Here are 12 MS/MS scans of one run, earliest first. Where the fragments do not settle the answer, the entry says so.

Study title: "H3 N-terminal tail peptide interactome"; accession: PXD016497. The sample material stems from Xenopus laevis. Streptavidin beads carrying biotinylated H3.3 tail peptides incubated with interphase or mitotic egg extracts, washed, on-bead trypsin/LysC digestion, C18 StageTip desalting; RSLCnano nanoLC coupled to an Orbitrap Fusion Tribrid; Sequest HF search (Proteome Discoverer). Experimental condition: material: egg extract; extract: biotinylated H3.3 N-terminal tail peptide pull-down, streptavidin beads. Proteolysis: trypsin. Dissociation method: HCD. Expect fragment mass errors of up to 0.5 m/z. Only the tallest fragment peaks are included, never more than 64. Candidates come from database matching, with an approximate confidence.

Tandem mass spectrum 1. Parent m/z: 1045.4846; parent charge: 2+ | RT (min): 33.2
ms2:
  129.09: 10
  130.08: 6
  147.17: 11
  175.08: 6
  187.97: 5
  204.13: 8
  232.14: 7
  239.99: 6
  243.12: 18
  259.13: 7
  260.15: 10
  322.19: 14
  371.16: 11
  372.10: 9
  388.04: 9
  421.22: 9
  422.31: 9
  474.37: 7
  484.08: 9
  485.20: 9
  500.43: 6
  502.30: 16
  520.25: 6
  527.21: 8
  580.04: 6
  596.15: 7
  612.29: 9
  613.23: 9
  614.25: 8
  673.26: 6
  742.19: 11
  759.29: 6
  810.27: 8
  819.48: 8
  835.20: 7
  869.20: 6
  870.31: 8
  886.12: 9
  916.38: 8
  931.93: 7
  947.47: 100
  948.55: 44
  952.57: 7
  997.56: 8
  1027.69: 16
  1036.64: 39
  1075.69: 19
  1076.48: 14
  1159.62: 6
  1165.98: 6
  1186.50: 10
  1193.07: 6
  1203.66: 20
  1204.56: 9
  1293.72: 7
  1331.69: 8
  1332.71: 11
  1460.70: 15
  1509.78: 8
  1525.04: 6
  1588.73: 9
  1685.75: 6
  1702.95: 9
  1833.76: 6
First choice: QMQNQEQQQPSENVVFR - high
Precursor mass error: -4.8 ppm
Peak assignments: 175.08 (y1+), 232.14 (a2+), 243.12 (b2-NH3+), 260.15 (b2+), 322.19 (y2+), 371.16 (b3-NH3+), 388.04 (b3+), 421.22 (y3+), 484.08 (b4-H2O+), 485.20 (b4-NH3+), 502.30 (b4+ or y4-H2O+), 520.25 (y4+), 612.29 (b5-H2O+), 742.19 (b6-NH3+), 759.29 (b6+), 870.31 (b7-NH3+), 947.47 (y8+), 948.55 (y8+ isotope), 1036.64 (parent-H2O++), 1075.69 (y9+), 1186.50 (y10-NH3+), 1203.66 (y10+), 1204.56 (y10+ isotope), 1331.69 (y11+), 1460.70 (y12+), 1588.73 (y13+), 1685.75 (y14-NH3+), 1702.95 (y14+)

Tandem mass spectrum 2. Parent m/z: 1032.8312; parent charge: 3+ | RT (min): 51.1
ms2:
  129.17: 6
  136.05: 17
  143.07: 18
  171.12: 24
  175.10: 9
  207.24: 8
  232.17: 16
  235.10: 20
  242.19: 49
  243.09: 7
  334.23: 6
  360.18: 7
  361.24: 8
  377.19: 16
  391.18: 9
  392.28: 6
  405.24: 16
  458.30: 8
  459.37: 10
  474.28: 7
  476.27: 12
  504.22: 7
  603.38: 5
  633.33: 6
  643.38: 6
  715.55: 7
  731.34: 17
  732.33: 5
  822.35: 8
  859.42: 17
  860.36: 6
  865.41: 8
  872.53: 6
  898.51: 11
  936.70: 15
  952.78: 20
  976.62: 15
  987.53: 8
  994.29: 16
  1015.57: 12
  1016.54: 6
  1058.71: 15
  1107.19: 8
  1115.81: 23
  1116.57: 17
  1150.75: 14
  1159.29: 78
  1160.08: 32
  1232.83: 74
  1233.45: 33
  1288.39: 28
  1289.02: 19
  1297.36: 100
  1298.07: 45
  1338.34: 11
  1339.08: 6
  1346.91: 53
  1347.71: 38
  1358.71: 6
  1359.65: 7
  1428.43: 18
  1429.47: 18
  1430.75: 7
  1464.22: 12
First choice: GIAYVEFSNEDEANKALEEKQGAEIEGR - very high
Precursor mass error: +1.1 ppm
Peak assignments: 136.05 (imm(Y)), 143.07 (a2+), 171.12 (b2+), 175.10 (y1+), 232.17 (y2+), 242.19 (b3+), 361.24 (y3+), 377.19 (a4+), 405.24 (b4+), 474.28 (y4+), 476.27 (a5+), 504.22 (b5+), 603.38 (y5+), 633.33 (b6+), 715.55 (y13++), 731.34 (y7+), 732.33 (y7+ isotope), 822.35 (y22+++), 859.42 (y8+), 860.36 (y8+ isotope), 865.41 (y23+++), 936.70 (y17++), 952.78 (y25+++), 987.53 (y9+), 994.29 (y18++), 1058.71 (y19++), 1115.81 (y20++), 1116.57 (y10+), 1159.29 (y21++), 1232.83 (y22++), 1297.36 (y23++), 1346.91 (y24++), 1358.71 (y12+), 1359.65 (b25-H2O++), 1428.43 (y25++)

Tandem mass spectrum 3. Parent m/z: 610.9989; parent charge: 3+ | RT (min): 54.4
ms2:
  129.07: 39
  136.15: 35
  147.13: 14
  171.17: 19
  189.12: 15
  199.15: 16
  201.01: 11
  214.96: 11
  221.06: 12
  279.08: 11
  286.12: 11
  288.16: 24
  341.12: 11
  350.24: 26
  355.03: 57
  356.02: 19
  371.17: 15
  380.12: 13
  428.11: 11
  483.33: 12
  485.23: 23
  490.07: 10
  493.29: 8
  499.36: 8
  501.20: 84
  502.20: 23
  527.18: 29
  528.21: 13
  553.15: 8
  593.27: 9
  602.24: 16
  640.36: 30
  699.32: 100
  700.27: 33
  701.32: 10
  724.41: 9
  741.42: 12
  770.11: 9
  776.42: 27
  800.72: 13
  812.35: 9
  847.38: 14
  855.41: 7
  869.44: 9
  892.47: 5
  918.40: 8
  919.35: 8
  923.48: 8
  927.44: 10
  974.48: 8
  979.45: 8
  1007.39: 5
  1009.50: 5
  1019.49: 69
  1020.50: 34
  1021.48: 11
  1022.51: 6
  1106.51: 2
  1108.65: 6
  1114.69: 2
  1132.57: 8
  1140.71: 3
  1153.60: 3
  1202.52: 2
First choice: KELGVITYDIPTPAGEK - low; else KEIGVITYDIPTPAGEK - low
The I/L forms fit the peaks equally well.
Peak assignments (top candidate): 129.07 (y1-H2O+), 136.15 (imm(Y)), 147.13 (y1+), 350.24 (y7++), 371.17 (b3+), 428.11 (b4+), 499.36 (a5+), 501.20 (y5+), 502.20 (y5+ isotope), 527.18 (b5+), 528.21 (b5+ isotope), 602.24 (y6+), 640.36 (b6+), 699.32 (y7+), 700.27 (y7+ isotope), 724.41 (b7-NH3+), 741.42 (b7+), 812.35 (y8+), 927.44 (y9+), 1019.49 (b9+), 1020.50 (b9+ isotope), 1114.69 (b10-H2O+), 1132.57 (b10+)

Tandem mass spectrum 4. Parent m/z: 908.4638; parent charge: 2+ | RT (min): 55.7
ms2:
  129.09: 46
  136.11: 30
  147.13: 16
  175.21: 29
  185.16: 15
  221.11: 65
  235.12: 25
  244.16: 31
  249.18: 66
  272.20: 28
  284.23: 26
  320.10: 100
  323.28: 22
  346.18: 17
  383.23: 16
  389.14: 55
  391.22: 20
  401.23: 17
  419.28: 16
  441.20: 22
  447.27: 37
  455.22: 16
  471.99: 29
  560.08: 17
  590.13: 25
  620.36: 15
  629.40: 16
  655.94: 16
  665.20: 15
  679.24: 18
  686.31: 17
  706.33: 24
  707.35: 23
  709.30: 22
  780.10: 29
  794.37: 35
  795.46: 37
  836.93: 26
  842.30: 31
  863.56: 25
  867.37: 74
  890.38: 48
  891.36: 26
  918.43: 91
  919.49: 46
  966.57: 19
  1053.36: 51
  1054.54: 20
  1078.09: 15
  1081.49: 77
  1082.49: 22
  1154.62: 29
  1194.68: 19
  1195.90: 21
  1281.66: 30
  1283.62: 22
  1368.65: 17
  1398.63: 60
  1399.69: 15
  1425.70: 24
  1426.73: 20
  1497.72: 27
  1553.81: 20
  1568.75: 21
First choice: VYGAGSSLYGGTITINSR - very high
Precursor mass error: -1.8 ppm
Peak assignments: 136.11 (imm(Y)), 175.21 (y1+), 235.12 (a2+), 320.10 (b3+), 391.22 (b4+), 590.13 (y5+), 686.31 (y6-NH3+), 918.43 (y9+), 919.49 (y9+ isotope), 1081.49 (y10+), 1082.49 (y10+ isotope), 1194.68 (y11+), 1281.66 (y12+), 1368.65 (y13+), 1425.70 (y14+), 1426.73 (y14+ isotope), 1553.81 (y16+)

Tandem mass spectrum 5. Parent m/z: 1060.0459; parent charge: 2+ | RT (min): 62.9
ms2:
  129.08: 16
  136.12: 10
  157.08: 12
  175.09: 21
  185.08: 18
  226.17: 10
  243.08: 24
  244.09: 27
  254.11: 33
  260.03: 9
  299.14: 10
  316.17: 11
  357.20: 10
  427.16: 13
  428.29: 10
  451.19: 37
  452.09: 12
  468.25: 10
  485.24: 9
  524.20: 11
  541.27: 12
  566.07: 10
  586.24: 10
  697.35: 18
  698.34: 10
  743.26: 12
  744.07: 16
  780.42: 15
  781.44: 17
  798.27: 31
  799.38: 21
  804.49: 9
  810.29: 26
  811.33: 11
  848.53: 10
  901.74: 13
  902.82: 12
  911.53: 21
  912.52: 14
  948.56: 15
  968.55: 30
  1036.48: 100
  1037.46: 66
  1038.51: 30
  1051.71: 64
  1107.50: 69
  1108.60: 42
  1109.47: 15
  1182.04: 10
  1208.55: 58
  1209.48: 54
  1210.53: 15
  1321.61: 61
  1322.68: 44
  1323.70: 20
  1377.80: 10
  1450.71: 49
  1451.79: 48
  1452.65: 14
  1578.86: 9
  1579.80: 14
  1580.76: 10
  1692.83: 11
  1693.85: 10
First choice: ALNQNKELTAPELMDLYR - very high
Precursor mass error: -0.3 ppm
Peak assignments: 136.12 (imm(Y)), 157.08 (a2+ or y1-H2O+), 175.09 (y1+), 185.08 (b2+), 299.14 (b3+), 427.16 (b4+), 451.19 (y3+), 452.09 (y3+ isotope), 524.20 (b5-NH3+), 541.27 (b5+), 697.35 (y5+), 698.34 (y5+ isotope), 780.42 (b7-H2O+), 798.27 (b7+), 799.38 (b7+ isotope), 810.29 (y6+), 811.33 (y6+ isotope), 911.53 (b8+), 912.52 (b8+ isotope), 1036.48 (y8+), 1037.46 (y8+ isotope), 1107.50 (y9+), 1108.60 (y9+ isotope), 1208.55 (y10+), 1209.48 (y10+ isotope), 1321.61 (y11+), 1322.68 (y11+ isotope), 1450.71 (y12+), 1451.79 (y12+ isotope), 1578.86 (y13+), 1692.83 (y14+), 1693.85 (y14+ isotope)

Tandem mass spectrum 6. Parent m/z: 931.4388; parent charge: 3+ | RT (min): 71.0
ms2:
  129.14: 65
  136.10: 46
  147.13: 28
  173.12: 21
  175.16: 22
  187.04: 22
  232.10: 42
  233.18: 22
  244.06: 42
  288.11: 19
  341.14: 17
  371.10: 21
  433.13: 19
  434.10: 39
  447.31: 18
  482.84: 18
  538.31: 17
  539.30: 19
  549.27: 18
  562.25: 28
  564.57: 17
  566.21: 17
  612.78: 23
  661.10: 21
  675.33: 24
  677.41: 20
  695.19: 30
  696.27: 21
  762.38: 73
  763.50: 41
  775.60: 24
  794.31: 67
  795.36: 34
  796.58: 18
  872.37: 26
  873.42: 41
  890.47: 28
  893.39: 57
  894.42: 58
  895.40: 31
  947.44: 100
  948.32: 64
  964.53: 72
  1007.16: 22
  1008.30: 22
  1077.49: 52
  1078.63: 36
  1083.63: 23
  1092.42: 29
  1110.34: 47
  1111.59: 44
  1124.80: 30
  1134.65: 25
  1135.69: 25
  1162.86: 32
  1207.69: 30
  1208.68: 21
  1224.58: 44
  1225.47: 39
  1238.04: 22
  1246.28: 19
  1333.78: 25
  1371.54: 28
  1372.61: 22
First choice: GGQHWEVVAIGTGEFNYGQSLQSDGR - very high
Precursor mass error: -0.2 ppm
Peak assignments: 136.10 (imm(Y)), 175.16 (y1+), 232.10 (y2+), 434.10 (y4+), 447.31 (b8++), 482.84 (b9++), 539.30 (b10++), 549.27 (b5-NH3+), 562.25 (y5+), 566.21 (b5+), 612.78 (y11++), 675.33 (y6+), 695.19 (b6+), 762.38 (y7+), 763.50 (y7+ isotope), 794.31 (b7+), 795.36 (b7+ isotope), 872.37 (y8-H2O+), 890.47 (y8+), 893.39 (b8+), 947.44 (y9+), 948.32 (y9+ isotope), 964.53 (b9+), 1007.16 (b19-H2O++), 1077.49 (b10+), 1078.63 (b10+ isotope), 1092.42 (y10-H2O+), 1110.34 (y10+), 1134.65 (b11+), 1224.58 (y11+), 1225.47 (y11+ isotope), 1371.54 (y12+), 1372.61 (y12+ isotope)

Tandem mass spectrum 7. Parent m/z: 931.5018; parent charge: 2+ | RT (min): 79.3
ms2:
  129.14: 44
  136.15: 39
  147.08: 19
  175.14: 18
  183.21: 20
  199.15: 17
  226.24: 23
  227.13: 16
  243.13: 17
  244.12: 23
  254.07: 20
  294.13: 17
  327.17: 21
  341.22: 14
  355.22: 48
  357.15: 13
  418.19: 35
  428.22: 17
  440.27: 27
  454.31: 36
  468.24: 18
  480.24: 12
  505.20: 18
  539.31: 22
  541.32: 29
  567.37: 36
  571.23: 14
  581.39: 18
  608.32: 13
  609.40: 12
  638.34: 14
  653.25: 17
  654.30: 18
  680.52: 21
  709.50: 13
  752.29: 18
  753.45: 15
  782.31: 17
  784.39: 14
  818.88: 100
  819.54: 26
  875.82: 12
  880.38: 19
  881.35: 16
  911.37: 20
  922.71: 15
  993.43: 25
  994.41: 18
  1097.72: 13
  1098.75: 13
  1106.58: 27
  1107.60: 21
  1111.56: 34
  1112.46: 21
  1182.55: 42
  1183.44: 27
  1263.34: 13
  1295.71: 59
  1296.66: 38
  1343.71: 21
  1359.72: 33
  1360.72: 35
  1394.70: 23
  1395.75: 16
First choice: LPSGLVIASIENYSPSSK - very high
Precursor mass error: +3.1 ppm
Peak assignments: 129.14 (y1-H2O+), 136.15 (imm(Y)), 147.08 (y1+), 183.21 (a2+), 327.17 (a4+), 355.22 (b4+), 418.19 (y4+), 440.27 (a5+), 468.24 (b5+), 505.20 (y5+), 539.31 (a6+), 567.37 (b6+), 680.52 (b7+), 782.31 (y7+), 911.37 (y8+), 922.71 (parent-H2O++), 1111.56 (y10+), 1112.46 (y10+ isotope), 1182.55 (y11+), 1183.44 (y11+ isotope), 1295.71 (y12+), 1296.66 (y12+ isotope), 1394.70 (y13+), 1395.75 (y13+ isotope)

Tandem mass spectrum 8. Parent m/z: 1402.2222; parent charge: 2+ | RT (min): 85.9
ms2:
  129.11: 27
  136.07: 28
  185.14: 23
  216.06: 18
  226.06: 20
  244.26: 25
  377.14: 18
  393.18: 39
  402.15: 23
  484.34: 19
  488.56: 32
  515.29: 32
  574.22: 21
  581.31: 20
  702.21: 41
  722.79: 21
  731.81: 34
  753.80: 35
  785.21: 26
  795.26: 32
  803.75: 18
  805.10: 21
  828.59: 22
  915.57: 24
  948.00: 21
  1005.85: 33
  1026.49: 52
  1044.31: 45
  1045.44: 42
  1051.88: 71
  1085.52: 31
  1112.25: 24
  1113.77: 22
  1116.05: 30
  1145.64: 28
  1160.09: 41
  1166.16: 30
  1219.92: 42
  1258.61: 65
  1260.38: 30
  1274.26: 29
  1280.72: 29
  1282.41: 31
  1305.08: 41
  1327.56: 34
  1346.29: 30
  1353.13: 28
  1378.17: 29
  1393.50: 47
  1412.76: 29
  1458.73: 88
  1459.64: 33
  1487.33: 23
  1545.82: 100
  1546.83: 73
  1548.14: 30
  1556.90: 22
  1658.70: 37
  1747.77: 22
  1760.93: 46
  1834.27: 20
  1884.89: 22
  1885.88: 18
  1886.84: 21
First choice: IEQDTDTKITISPLQDLTLYNPER - high
Precursor mass error: +0.4 ppm
Peak assignments: 136.07 (imm(Y)), 226.06 (b2-NH3+), 515.29 (y4+), 702.21 (b6+), 785.21 (b7-H2O+), 1026.49 (b9-H2O+), 1044.31 (b9+), 1051.88 (y18++), 1145.64 (b10+), 1160.09 (y20++), 1258.61 (b11+), 1327.56 (b12-H2O+), 1393.50 (parent-H2O++), 1458.73 (y12+), 1459.64 (y12+ isotope), 1545.82 (y13+), 1546.83 (y13+ isotope), 1658.70 (y14+)

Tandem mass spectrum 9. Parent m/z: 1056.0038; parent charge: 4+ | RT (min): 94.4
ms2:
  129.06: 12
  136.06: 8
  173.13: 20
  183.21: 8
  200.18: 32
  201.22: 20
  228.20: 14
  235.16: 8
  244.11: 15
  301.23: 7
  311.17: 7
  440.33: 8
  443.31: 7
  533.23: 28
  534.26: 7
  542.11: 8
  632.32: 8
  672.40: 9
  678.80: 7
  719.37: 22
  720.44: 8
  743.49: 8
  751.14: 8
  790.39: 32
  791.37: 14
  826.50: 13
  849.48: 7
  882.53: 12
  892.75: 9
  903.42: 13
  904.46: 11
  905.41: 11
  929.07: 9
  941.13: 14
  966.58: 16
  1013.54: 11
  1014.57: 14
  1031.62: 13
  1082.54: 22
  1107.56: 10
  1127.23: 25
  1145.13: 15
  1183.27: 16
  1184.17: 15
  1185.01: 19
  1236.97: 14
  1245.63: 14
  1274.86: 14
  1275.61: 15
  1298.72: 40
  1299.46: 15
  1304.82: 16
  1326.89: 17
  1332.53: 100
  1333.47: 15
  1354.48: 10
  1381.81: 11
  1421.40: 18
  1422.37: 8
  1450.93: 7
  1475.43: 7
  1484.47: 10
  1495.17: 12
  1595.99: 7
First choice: NLTANGVASREEEEINEIQEDDRDLFSDQLASVGMLGR - high
Precursor mass error: -1.6 ppm
Peak assignments: 173.13 (y3++), 200.18 (a2+), 228.20 (b2+), 301.23 (a3+), 311.17 (b3-H2O+), 443.31 (y9-H2O++), 533.23 (y5+), 534.26 (y5+ isotope), 632.32 (y6+), 719.37 (y7+), 720.44 (y7+ isotope), 751.14 (b14++), 790.39 (y8+), 791.37 (y8+ isotope), 903.42 (y9+), 929.07 (b17++), 966.58 (b10-H2O+), 1013.54 (y10-H2O+), 1014.57 (y10-NH3+), 1031.62 (y10+), 1183.27 (y21++), 1274.86 (y34+++), 1304.82 (y23++), 1421.40 (b25++), 1495.17 (b26++), 1595.99 (b28++)

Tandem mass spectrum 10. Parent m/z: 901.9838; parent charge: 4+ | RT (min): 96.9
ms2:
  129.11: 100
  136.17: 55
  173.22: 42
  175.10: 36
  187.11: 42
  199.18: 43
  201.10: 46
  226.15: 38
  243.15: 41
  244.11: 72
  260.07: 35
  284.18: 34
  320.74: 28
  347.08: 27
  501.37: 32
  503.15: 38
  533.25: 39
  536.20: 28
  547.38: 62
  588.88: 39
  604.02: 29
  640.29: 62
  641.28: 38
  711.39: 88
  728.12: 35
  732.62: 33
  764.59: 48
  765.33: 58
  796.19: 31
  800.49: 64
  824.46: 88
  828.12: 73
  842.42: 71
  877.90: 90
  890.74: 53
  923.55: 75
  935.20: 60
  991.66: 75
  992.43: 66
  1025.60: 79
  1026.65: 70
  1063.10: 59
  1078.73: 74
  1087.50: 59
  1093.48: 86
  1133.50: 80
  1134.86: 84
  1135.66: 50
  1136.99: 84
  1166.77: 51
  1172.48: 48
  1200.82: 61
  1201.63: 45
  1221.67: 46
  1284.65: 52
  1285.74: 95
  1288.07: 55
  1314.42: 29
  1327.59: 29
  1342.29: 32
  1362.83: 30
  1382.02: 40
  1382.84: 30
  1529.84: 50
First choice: KSGVQSIAAPSGSAADKVVIDACNELGIVLAHTNLR - very high
Precursor mass error: +0.5 ppm
Peak assignments: 175.10 (y1+), 320.74 (y5++), 503.15 (y4+), 604.02 (y11++), 640.29 (y5+), 711.39 (y6+), 765.33 (y21+++), 824.46 (y7+), 828.12 (b18++), 842.42 (b9+), 877.90 (b19++), 923.55 (y8+), 991.66 (b21++), 1025.60 (y19++), 1078.73 (b23++)

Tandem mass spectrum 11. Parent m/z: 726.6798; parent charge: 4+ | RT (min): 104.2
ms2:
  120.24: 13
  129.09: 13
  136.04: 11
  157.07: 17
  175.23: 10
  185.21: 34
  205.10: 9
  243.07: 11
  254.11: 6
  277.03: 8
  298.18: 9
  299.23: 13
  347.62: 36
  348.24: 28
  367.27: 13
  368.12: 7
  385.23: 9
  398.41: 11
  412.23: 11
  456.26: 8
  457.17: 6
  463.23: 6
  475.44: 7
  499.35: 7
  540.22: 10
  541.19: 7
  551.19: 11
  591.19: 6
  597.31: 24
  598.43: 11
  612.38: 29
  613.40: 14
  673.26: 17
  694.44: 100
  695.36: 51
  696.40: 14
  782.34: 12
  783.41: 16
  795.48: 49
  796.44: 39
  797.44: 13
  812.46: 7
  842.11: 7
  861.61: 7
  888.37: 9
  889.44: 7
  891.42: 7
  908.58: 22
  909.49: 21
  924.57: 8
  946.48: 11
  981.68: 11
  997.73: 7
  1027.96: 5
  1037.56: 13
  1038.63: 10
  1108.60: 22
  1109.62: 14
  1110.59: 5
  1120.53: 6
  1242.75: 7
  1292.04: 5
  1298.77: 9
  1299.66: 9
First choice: IALASLKPSVQPTVSLGGFEITPPVILR - high
Precursor mass error: +0.2 ppm
Peak assignments: 157.07 (a2+ or y1-H2O+), 175.23 (y1+), 185.21 (b2+ or b4++), 298.18 (b3+), 299.23 (y5++), 347.62 (y6++), 398.41 (y7++), 456.26 (b5+), 597.31 (y5+), 598.43 (y5+ isotope), 694.44 (y6+), 695.36 (y6+ isotope), 795.48 (y7+), 908.58 (y8+), 1037.56 (y9+), 1038.63 (y9+ isotope), 1108.60 (b11+), 1109.62 (b11+ isotope), 1298.77 (y12+)

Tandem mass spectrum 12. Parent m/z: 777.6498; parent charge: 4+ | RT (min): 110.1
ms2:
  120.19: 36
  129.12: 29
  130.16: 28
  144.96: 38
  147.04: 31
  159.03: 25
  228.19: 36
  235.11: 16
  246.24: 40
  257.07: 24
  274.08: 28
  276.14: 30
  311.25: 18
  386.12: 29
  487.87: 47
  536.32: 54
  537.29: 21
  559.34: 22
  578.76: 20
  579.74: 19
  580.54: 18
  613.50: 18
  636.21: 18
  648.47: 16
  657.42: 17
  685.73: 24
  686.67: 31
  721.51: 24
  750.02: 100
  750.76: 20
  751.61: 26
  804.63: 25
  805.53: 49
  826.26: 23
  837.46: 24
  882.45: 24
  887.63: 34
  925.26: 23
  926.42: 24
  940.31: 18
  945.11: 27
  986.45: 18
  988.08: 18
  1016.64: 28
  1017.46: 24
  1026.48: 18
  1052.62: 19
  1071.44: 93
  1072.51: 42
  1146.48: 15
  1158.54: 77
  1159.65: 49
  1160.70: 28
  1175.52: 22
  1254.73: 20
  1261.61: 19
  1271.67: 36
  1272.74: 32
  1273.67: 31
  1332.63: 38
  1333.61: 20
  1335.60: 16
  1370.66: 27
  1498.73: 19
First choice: KKSADCMPLPSLVVCPPTLTGHWVDEVGK - high
Precursor mass error: +1.5 ppm
Peak assignments: 129.12 (b2++ or y1-H2O+), 147.04 (y1+), 159.03 (imm(W)), 257.07 (b2+), 274.08 (y5++), 487.87 (b9++), 536.32 (b10++), 636.21 (b12++), 685.73 (b13++), 750.02 (y21+++), 988.08 (b28+++ or y28-H2O+++), 1026.48 (y9+), 1071.44 (b10+), 1072.51 (b10+ isotope), 1158.54 (b11+), 1159.65 (b11+ isotope), 1271.67 (b12+), 1272.74 (b12+ isotope), 1370.66 (b13+)